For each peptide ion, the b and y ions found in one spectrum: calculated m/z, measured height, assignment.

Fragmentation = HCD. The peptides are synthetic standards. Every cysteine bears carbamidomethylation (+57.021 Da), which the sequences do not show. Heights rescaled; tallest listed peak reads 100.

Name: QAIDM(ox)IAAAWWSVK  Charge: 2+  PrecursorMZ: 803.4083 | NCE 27
• [147.113,11] "y1"
• [200.103,30] "b2"
• [246.181,9] "y2"
• [313.187,25] "b3"
• [333.213,25] "y3"
• [428.214,5] "b4"
• [519.293,25] "y4"
• [575.249,9] "b5"
• [589.805,5] "y10++"
• [647.318,4] "y11++"
• [688.333,7] "b6"
• [703.860,4] "y12++"
• [705.372,29] "y5"
• [759.371,5] "b7"
• [776.409,29] "y6"
• [847.446,54] "y7"
• [901.445,5] "b9"
• [918.483,100] "y8"
• [1031.567,34] "y9"
• [1087.524,5] "b10"
• [1178.603,16] "y10"
• [1293.630,43] "y11"
• [1406.714,21] "y12"

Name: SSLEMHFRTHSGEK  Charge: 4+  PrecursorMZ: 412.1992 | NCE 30
• [147.113,26] "y1"
• [175.071,21] "b2"
• [276.155,2] "y2"
• [330.160,5] "b8+++"
• [333.177,10] "y3"
• [366.853,12] "y9+++"
• [407.712,7] "y7++"
• [410.533,14] "y10+++"
• [417.198,1] "b4"
• [420.209,19] "y4"
• [453.547,7] "y11+++"
• [481.246,31] "y8++"
• [491.242,26] "y12+++"
• [520.253,9] "y13+++"
• [549.776,61] "y9++"
• [615.296,82] "y10++"
• [658.315,5] "y6"
• [679.817,100] "y11++"
• [736.359,7] "y12++"
• [814.417,6] "y7"
• [961.485,12] "y8"

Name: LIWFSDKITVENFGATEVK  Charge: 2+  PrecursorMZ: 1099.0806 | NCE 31
• [147.113,18] "y1"
• [227.175,27] "b2"
• [246.181,35] "y2"
• [375.224,14] "y3"
• [413.255,55] "b3"
• [476.271,33] "y4"
• [547.309,9] "y5"
• [560.323,18] "b4"
• [604.330,29] "y6"
• [751.398,16] "y7"
• [762.382,19] "b6"
• [819.423,18] "y15++"
• [825.930,5] "b14++"
• [865.441,30] "y8"
• [890.477,21] "b7"
• [892.957,23] "y16++"
• [985.997,83] "y17++"
• [994.484,46] "y9"
• [1003.561,46] "b8"
• [1093.552,21] "y10"
• [1104.609,9] "b9"
• [1194.600,100] "y11"
• [1203.677,24] "b10"
• [1307.684,48] "y12"
• [1435.779,16] "y13"
• [1637.838,16] "y15"
• [1784.906,5] "y16"